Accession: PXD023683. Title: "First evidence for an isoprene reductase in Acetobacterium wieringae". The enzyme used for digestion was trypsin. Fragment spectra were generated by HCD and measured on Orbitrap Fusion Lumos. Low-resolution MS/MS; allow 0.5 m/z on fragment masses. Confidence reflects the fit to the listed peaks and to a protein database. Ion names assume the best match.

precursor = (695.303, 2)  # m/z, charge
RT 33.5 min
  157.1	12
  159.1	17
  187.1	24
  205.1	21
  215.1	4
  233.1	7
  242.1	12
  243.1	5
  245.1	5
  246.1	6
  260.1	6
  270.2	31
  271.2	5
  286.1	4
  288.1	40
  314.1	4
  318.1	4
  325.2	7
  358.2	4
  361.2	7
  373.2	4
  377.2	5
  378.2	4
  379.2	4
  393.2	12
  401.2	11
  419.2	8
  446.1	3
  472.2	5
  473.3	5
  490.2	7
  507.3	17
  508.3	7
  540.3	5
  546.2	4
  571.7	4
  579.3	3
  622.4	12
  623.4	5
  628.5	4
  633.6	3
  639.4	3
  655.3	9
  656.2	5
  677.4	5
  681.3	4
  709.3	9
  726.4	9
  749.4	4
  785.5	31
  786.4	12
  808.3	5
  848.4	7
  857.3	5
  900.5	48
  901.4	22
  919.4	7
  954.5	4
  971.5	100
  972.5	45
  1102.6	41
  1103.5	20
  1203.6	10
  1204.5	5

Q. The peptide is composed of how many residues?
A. Residues: 12.

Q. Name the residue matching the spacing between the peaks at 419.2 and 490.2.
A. It works out to 71.0, which fits alanine (A) (residue mass 71.0).

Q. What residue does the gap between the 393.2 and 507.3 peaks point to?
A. The peaks are 114.1 apart, matching asparagine (N) with residue mass 114.0.

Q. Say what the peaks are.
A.
* 246.1 = y2 +VK
* 393.2 = y3 +F
* 507.3 = y4 +N
* 622.4 = y5 +D
* 785.5 = y6 +Y
* 900.5 = y7 +D
* 971.5 = y8 +A
* 1102.6 = y9 +M
* 1203.6 = y10 +T
* 187.1 = b2 +DA
* 288.1 = b3 +T
* 419.2 = b4 +M
* 490.2 = b5 +A
* 954.5 = y8-NH3
* 270.2 = b3-H2O
* 401.2 = b4-H2O
* 472.2 = b5-H2O
* 159.1 = a2
* 260.1 = a3
* 508.3 = y4 isotope
* 623.4 = y5 isotope
* 786.4 = y6 isotope
* 901.4 = y7 isotope
* 972.5 = y8 isotope
* 1103.5 = y9 isotope
* 1204.5 = y10 isotope

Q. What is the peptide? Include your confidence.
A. DATMADYDNFVK
Match probability: 0.99

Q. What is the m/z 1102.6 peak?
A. The ion y9 gives the peak at m/z 1102.6; it corresponds to the last 9 residues (MADYDNFVK), charge 1+.

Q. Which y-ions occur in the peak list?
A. y2, y3, y4, y5, y6, y7, y8, y9 and y10.

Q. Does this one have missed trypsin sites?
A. There are none.